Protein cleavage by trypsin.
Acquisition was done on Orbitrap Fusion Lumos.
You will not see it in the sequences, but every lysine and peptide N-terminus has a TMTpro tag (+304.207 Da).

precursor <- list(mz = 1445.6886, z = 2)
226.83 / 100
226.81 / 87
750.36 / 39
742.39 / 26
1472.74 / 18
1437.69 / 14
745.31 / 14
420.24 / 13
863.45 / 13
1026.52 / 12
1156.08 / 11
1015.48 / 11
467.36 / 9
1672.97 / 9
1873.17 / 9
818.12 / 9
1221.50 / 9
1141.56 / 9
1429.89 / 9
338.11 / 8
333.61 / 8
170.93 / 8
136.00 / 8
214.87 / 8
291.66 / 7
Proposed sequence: DQSDIYNYDSSLLQSDYSGLFR (prob. 0.90)
Mods: only the fixed ones
Intensity explained: 26%
Backbone bonds with an ion: 6 of 21
Neutral mass: 2889.363 Da
Labelled peaks: y6 at 742.39, y13 at 1472.74, b1 at 420.24, b4 at 750.36, b5 at 863.45, b6 at 1026.52